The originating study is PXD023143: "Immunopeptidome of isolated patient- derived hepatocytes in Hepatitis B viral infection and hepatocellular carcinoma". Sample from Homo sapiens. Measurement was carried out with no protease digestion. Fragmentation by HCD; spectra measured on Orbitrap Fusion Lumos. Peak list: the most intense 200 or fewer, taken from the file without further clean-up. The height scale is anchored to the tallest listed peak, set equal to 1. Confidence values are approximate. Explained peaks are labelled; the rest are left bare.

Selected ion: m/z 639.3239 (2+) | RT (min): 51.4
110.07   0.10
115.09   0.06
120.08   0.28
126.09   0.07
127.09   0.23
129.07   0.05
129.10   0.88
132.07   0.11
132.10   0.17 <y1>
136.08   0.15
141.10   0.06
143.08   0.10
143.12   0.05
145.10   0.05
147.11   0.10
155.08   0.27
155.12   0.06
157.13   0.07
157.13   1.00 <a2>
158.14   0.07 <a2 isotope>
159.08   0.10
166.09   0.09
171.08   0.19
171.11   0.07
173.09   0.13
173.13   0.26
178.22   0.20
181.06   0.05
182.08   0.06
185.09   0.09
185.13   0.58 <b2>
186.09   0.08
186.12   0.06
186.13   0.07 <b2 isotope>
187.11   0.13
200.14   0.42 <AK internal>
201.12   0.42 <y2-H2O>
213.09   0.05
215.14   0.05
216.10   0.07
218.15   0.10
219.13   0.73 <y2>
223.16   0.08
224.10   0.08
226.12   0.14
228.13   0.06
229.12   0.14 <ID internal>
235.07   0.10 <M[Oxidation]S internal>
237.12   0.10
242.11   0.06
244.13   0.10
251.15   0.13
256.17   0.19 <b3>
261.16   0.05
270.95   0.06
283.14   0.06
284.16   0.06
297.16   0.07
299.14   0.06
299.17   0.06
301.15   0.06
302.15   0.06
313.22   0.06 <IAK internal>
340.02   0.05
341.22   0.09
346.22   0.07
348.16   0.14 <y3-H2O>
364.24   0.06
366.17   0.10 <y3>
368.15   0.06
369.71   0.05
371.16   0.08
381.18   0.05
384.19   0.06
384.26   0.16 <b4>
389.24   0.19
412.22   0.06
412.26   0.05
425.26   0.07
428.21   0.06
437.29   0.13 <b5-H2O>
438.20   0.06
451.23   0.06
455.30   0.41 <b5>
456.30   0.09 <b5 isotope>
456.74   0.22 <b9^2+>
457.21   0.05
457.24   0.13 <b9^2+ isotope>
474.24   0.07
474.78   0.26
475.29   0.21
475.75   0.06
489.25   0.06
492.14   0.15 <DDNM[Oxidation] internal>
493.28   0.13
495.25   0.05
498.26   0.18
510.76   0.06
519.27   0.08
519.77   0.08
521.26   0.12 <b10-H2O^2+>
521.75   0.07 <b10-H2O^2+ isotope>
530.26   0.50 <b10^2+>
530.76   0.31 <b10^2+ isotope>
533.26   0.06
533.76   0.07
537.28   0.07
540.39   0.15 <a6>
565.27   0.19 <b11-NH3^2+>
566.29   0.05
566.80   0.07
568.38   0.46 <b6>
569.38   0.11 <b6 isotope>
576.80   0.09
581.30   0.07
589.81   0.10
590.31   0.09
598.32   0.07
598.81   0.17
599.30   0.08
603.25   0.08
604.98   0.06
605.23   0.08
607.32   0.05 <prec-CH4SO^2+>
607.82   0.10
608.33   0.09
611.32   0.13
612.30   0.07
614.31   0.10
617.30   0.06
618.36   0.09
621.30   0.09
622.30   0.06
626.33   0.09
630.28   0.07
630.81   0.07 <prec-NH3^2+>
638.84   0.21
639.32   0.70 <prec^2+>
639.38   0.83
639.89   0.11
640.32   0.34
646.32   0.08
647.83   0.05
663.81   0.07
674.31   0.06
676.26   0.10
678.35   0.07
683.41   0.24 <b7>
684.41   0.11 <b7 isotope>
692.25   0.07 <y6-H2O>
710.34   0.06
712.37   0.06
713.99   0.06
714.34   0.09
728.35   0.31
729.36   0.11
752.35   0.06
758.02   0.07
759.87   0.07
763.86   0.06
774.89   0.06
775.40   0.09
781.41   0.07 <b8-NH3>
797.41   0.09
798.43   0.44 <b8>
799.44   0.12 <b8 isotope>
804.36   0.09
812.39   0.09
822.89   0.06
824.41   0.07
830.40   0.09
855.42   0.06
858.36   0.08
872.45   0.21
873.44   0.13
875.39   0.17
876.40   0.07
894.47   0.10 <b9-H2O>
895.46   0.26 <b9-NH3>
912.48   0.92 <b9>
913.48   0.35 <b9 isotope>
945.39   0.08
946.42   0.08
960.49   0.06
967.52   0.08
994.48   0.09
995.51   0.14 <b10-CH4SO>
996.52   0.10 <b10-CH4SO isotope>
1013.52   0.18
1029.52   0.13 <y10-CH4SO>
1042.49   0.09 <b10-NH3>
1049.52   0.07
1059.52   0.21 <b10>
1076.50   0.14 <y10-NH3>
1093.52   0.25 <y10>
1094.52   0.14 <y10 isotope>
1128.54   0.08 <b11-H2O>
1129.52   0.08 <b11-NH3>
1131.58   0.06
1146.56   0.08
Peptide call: AIAKAIDDNM[Oxidation]SL, almost certain
Chemical formula: C53H92N14O20S
Calculated monoisotopic mass: 1276.6333 Da
Precursor error: -0.0 ppm
Intensity explained: 44%
From protein: Carbamoyl-phosphate synthase [ammonia], mitochondrial (CPS1, P31327)
Location: 853-864
Measured neutral mass: 1276.633 Da